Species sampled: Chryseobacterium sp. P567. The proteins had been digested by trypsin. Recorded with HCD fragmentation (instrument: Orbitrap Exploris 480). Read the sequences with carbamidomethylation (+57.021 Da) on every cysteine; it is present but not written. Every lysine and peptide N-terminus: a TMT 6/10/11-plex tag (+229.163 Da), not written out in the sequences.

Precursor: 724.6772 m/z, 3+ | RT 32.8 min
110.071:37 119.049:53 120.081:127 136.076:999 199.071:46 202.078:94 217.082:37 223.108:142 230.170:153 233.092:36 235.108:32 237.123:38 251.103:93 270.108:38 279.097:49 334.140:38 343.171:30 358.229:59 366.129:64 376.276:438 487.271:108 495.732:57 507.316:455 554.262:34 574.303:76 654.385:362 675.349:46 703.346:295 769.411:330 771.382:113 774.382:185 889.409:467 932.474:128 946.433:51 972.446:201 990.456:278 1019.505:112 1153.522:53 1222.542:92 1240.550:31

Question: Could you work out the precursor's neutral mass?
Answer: Neutral mass: 2171.010 Da; formula: (m/z − 1.00728) × 3.

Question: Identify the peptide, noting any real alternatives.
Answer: QESEADTYSYDFMK
Match confidence: near certain
Runners-up: -

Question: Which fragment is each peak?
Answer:
- 376.276: y1
- 507.316: y2
- 654.385: y3
- 769.411: y4
- 932.474: y5
- 1019.505: y6
- 358.229: b1
- 487.271: b2
- 574.303: b3
- 703.346: b4
- 774.382: b5
- 889.409: b6
- 990.456: b7
- 1153.522: b8
- 1240.550: b9
- 972.446: b7-H2O
- 1222.542: b9-H2O
- 675.349: a4
- 199.071: ES-H2O internal
- 217.082: ES internal
- 223.108: YS-CO internal
- 233.092: YS-H2O internal
- 251.103: YS internal
- 279.097: YD internal
- 366.129: SYD internal
- 120.081: imm F
- 136.076: imm Y
- 230.170: intact tag

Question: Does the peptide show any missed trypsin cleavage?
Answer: It has none.